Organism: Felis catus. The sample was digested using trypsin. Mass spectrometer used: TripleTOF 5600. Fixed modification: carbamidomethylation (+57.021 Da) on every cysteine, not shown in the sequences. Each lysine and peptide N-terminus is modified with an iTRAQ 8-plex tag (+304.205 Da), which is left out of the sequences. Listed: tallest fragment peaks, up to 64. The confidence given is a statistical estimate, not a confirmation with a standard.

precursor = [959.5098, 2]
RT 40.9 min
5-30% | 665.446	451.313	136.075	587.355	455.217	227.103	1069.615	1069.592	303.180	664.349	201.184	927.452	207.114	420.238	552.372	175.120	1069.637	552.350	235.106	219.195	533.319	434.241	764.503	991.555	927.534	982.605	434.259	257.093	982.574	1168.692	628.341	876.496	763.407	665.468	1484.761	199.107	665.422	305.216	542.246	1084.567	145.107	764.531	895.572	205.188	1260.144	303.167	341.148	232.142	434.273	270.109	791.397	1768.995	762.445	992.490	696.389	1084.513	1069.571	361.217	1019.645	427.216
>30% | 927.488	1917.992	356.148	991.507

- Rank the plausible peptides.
  - ETEVIDPQDLLEGR (confidence 0.99)

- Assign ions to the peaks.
  175.120 y1
232.142 y2
587.355 y5
927.488 y8
1484.761 y13
434.259 b1
664.349 b3
763.407 b4
876.496 b5
991.507 b6
341.148 int(DPQ)
305.216 tag ion

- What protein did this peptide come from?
  Syndecan/Neurexin domain-containing protein (SDC4, A0ABI8A6R7), residues 32 to 45.

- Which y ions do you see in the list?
  y1, y2, y5, y8 and y13.

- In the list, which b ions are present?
  b1, b3, b4, b5 and b6.

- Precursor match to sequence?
  theoretical_mz=959.5072; error=+2.7 ppm.